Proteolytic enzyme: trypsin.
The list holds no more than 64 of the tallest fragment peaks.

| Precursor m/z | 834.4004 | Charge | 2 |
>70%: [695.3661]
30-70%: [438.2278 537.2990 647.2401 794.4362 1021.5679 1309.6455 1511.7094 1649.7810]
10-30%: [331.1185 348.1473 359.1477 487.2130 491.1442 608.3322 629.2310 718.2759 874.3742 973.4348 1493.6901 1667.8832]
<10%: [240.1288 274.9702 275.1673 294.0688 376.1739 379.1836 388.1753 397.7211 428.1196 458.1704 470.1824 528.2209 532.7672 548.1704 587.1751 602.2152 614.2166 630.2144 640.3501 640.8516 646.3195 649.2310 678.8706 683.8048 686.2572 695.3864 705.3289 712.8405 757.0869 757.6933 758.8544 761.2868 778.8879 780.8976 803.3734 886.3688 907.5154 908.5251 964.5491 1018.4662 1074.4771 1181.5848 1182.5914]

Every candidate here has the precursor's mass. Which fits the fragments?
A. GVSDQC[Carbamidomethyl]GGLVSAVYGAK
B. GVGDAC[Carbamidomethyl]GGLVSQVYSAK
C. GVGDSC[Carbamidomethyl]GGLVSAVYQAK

Which one? A, GVSDQC[Carbamidomethyl]GGLVSAVYGAK. Count the b and y ions that match: 19 for A, 3 for B and 2 for C.

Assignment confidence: high, 99%
Explained peaks: 275.1673: y3; 438.2278: y4; 537.2990: y5; 608.3322: y6; 695.3661: y7; 794.4362: y8; 397.7211: y8++; 907.5154: y9; 964.5491: y10; 1021.5679: y11; 1181.5848: y12; 1309.6455: y13; 712.8405: y14++; 1511.7094: y15; 359.1477: b4; 487.2130: b5; 647.2401: b6; 761.2868: b8; 874.3742: b9; 973.4348: b10; 646.3195: y13-H2O++; 1493.6901: y15-H2O; 470.1824: b5-NH3; 629.2310: b6-H2O; 630.2144: b6-NH3; 686.2572: b7-H2O; 1182.5914: y12 13C